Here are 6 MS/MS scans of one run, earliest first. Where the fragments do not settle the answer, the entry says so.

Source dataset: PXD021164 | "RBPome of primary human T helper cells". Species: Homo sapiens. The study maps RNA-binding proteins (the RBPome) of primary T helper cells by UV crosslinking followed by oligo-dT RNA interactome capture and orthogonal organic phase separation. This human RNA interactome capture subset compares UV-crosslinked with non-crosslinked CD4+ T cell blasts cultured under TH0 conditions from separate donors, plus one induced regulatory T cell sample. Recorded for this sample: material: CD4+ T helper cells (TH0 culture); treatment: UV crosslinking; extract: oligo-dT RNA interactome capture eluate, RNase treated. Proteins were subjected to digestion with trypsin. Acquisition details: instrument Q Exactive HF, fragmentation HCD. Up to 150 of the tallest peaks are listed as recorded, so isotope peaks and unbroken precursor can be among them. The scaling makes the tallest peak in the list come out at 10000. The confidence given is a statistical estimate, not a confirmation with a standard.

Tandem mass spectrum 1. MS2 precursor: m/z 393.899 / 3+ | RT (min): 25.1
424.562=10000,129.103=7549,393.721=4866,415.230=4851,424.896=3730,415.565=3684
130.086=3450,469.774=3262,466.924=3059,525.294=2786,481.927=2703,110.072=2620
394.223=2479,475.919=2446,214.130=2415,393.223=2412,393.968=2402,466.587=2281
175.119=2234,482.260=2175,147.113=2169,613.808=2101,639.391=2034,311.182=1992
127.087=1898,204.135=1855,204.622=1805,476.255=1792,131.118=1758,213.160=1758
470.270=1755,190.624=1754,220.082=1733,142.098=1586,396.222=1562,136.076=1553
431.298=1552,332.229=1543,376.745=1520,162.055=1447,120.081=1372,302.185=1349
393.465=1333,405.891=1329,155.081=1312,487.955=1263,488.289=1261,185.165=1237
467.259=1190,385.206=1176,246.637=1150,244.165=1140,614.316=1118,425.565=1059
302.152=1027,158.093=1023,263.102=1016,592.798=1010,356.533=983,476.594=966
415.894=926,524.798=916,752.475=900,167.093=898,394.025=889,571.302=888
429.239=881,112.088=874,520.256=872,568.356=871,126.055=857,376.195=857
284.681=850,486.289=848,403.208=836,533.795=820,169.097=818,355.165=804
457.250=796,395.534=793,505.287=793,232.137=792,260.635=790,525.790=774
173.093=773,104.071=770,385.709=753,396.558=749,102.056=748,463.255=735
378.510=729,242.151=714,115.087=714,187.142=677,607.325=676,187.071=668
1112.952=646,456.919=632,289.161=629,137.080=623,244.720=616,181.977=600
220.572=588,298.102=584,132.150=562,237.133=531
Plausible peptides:
1) LQGEIAHVK(cam)K (likely, 70%)
2) other (long shot, 30%)
Interpreted peaks: y(1) (147.113), y(2) (332.229), y(3) (431.298), y(4) (568.356), y(4) 2+ (284.681), y(5) (639.391), y(6) (752.475), y(6) 2+ (376.745), y(8) 2+ (469.774), y(9) 2+ (533.795), b(2) (242.151), y(1)-H2O (129.103), y(1)-NH3 (130.086), y(9)-H2O 2+ (524.798), y(9)-NH3 2+ (525.294), imm E (102.056), imm H (110.072), y(9)-NH3 2+ isotope (525.790)

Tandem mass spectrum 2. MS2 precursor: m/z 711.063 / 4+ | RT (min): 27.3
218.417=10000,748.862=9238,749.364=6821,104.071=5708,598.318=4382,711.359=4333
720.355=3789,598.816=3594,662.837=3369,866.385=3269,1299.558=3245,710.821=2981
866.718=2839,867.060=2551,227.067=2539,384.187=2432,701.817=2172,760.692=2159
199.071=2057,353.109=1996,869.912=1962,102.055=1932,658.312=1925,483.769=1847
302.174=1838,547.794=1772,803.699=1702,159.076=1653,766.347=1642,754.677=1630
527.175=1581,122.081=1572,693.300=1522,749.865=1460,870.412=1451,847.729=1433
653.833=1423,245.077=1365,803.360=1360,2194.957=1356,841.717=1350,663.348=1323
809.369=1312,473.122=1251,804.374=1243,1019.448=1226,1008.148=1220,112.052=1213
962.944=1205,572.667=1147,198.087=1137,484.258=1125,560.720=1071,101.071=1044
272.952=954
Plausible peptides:
1) EDGNEEDKE(cam)NQGDETQGQQPPQRR (long shot, 35%)
2) other (likely, 65%)
Interpreted peaks: y(8) 2+ (483.769), y(9) 2+ (547.794), y(10) 2+ (598.318), y(11) 2+ (662.837), y(12) 2+ (720.355), y(13) 2+ (748.862), y(15) 2+ (869.912), y(16) 2+ (962.944), y(19) 3+ (766.347), y(20) 3+ (809.369), y(22) 3+ (866.385), b(2) (245.077), y(11)-H2O 2+ (653.833), y(14)-NH3 2+ (804.374), b(2)-H2O (227.067), b(5)-H2O (527.175), a(1) (102.055), imm Q (101.071), y(10) 2+ isotope (598.816), y(13) 2+ isotope (749.364), y(13) 2+ 2nd isotope (749.865), y(22) 3+ isotope (866.718), y(22) 3+ 2nd isotope (867.060), y(15) 2+ isotope (870.412)

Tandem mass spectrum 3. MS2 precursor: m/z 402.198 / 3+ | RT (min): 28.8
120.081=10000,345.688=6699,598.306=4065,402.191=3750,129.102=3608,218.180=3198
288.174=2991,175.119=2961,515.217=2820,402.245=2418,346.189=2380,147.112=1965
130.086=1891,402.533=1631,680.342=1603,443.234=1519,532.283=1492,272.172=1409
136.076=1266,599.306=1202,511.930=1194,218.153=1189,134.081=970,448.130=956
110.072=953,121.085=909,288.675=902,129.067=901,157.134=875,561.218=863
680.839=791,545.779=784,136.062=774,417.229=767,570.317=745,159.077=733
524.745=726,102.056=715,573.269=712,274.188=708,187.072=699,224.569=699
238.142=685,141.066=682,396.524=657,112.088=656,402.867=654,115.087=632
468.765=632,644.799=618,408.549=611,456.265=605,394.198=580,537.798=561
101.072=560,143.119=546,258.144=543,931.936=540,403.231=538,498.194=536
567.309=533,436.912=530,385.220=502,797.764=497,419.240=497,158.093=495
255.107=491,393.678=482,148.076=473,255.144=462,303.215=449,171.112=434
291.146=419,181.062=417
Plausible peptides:
1) RAD(cam)DDRFPR (long shot, 35%)
2) RADD(cam)DRFPR (long shot, 35%)
3) (cam)-RADDDRFPR (long shot, 5%)
4) other (long shot, 25%)
Interpreted peaks for the first candidate: y(1) (175.119), y(2) (272.172), y(3) (419.240), y(4) 2+ (288.174), y(5) 2+ (345.688), y(8) 2+ (524.745), b(4) (515.217), b(6) 2+ (393.678), y(1)-NH3 (158.093), y(2)-NH3 (255.144), y(6)-H2O 2+ (394.198), b(4)-NH3 (498.194), parent-NH3 3+ (396.524), imm R-NH3 (112.088), imm F (120.081), imm F isotope (121.085), y(4) 2+ isotope (288.675), y(5) 2+ isotope (346.189)

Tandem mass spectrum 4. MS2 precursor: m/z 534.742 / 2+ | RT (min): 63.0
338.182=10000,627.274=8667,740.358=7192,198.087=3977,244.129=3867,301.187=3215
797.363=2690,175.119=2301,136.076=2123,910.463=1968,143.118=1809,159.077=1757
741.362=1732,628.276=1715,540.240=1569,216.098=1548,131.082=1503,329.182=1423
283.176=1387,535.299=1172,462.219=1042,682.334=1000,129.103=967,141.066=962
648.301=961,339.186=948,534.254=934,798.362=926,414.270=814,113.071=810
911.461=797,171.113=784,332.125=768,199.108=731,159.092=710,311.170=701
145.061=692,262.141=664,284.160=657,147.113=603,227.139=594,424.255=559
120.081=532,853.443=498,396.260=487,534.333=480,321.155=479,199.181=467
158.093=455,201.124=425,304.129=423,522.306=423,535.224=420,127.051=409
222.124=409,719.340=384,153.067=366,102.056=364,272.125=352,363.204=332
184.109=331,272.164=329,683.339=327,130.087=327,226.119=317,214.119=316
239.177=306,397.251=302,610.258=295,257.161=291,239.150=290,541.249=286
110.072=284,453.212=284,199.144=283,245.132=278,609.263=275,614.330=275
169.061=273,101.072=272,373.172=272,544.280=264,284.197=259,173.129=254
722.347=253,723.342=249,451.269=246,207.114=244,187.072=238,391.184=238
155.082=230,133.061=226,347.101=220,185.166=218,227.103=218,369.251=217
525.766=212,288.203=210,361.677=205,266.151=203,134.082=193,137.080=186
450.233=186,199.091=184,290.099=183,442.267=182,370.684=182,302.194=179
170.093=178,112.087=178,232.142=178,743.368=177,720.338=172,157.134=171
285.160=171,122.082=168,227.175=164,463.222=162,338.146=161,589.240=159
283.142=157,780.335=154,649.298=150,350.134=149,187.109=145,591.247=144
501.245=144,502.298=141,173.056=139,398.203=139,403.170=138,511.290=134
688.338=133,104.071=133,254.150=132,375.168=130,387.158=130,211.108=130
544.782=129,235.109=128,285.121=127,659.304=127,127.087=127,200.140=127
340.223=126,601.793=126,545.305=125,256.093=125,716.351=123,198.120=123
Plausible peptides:
1) (cam)-DVDC(cam)AYLR (toss-up, 40%)
2) D(cam)VDC(cam)AYLR (long shot, 30%)
3) other (long shot, 30%)
Interpreted peaks for the first candidate: y(1) (175.119), y(2) (288.203), y(3) (451.269), y(4) (522.306), y(5) (682.334), y(6) (797.363), b(1) (173.056), b(2) (272.125), b(3) (387.158), y(1)-NH3 (158.093), y(6)-NH3 (780.335), a(1) (145.061), a(2) (244.129), imm R-NH3 (112.087), imm Y (136.076), imm Y isotope (137.080), a(2) isotope (245.132), y(5) isotope (683.339), y(6) isotope (798.362)

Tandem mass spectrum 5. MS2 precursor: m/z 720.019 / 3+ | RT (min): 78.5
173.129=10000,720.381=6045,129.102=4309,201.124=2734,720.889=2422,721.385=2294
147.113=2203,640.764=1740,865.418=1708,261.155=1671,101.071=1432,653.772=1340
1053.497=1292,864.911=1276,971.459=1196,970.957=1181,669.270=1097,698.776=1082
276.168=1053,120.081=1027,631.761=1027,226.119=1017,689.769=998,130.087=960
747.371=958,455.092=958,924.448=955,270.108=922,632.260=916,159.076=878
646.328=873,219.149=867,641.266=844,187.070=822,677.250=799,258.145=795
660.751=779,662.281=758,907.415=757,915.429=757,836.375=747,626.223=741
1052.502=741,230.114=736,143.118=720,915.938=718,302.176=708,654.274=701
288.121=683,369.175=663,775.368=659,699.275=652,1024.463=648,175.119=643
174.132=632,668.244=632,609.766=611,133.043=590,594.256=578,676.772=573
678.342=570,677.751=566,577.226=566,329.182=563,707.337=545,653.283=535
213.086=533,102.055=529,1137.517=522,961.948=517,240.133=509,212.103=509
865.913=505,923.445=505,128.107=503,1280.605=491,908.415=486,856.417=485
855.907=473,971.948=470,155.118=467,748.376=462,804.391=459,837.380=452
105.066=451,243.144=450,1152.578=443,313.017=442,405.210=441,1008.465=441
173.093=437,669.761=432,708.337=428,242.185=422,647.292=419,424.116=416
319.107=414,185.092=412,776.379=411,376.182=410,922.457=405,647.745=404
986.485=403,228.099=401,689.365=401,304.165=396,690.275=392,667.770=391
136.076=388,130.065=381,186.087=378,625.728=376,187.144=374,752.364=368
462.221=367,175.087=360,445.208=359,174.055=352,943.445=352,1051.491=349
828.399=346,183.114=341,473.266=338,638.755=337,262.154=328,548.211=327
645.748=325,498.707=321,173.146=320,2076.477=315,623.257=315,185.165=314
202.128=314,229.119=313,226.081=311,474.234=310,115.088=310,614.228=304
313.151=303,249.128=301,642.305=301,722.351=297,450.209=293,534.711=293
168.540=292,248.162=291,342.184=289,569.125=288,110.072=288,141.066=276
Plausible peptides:
1) SIQTPQSHGTLTAELW(diox)DNK (very likely, 90%)
Interpreted peaks: y(1) (147.113), y(2) (261.155), y(3) (376.182), y(4) (594.256), y(5) (707.337), y(6) (836.375), y(7) (907.415), y(8) (1008.465), y(13) 2+ (752.364), y(15) 2+ (864.911), y(16) 2+ (915.429), b(2) (201.124), b(3) (329.182), y(1)-H2O (129.102), y(1)-NH3 (130.087), y(2)-H2O (243.144), y(4)-NH3 (577.226), y(7)-H2O 2+ (445.208), y(15)-H2O 2+ (855.907), y(17)-NH3 2+ (970.957), b(2)-H2O (183.114), a(2) (173.129), internal PQS (313.151), internal PQSH (450.209), imm Q (101.071), imm E (102.055), imm H (110.072), a(2) isotope (174.132), b(2) isotope (202.128), y(5) isotope (708.337), y(6) isotope (837.380), y(15) 2+ isotope (865.418), y(15) 2+ 2nd isotope (865.913), y(7) isotope (908.415), y(16) 2+ isotope (915.938), y(17)-NH3 2+ isotope (971.459)

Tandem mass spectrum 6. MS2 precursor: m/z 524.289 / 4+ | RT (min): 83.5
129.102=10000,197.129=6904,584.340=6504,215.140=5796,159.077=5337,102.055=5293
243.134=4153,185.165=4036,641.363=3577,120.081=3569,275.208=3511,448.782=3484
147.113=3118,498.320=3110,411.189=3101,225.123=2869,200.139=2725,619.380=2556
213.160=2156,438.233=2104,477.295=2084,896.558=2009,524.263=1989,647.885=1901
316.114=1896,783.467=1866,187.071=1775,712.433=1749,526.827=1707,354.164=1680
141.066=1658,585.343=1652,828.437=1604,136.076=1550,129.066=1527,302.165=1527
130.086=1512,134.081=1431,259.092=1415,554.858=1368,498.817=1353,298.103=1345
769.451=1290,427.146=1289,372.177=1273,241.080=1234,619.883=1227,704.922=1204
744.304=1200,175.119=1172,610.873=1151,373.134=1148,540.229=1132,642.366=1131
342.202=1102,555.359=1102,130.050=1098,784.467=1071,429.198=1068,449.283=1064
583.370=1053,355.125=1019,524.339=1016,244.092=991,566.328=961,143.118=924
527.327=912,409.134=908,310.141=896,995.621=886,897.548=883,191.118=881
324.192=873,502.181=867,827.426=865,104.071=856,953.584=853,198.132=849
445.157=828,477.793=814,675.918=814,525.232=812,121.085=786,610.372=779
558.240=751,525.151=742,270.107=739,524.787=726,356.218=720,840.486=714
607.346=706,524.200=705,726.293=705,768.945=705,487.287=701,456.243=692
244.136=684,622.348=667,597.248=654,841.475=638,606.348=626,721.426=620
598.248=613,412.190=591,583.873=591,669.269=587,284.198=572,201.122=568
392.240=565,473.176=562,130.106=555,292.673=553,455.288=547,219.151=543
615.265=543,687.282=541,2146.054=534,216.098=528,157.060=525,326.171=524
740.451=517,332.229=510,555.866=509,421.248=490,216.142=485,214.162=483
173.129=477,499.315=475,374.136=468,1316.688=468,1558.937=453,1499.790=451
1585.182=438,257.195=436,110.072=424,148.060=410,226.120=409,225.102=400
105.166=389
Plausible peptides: none found